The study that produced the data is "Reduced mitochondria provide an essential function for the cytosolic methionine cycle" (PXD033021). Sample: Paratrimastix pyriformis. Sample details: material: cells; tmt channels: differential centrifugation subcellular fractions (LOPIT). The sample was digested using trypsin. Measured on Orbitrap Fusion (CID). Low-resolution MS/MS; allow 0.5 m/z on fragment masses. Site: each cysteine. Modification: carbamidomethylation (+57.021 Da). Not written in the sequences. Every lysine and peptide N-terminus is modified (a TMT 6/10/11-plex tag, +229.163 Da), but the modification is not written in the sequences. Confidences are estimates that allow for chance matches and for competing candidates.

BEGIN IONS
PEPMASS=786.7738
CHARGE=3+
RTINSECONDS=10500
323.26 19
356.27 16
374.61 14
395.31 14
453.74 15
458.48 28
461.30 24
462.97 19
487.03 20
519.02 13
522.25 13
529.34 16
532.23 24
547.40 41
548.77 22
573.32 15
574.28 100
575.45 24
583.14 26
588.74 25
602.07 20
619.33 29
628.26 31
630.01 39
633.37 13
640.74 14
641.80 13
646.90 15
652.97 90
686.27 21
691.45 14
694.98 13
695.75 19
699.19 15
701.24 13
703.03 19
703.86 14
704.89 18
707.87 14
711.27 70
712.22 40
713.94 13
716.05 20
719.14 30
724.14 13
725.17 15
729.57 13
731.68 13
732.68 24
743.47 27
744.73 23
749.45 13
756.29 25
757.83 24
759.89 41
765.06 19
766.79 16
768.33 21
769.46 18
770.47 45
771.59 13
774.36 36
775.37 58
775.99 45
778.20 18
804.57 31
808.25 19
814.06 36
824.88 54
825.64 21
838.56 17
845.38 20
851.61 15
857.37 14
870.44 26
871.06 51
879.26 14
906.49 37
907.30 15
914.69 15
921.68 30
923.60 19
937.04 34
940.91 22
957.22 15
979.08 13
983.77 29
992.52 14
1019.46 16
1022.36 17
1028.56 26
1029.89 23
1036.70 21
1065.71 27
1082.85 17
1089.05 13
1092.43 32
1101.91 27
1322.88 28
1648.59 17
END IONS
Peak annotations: 574.28 (y5) | 711.27 (y6 +H) | 356.27 (y6 2+) | 923.60 (y8 +VL) | 1036.70 (y9 +L) | 519.02 (y9 2+) | 808.25 (y13 2+) | 529.34 (b3 +SVL) | 628.26 (b4 +V) | 743.47 (b5 +D) | 906.49 (b6 +Y) | 824.88 (b12 2+) | 921.68 (b14 2+ +HG) | 652.97 (b9-H2O 2+) | 1092.43 (b7 or b17 2+) | 575.45 (y5 M+1) | 712.22 (y6 M+1) | 907.30 (b6 M+1)
Putative peptide: SVLVDYWTELVLHGLQTR, secure, 99%
Modifications: only the fixed ones
Chemical formula: C106[13C]4H173N26[15N]O30
Monoisotopic mass: 2357.2946 Da
Precursor error: +2.1 ppm
Cleavages seen: 9 of 17
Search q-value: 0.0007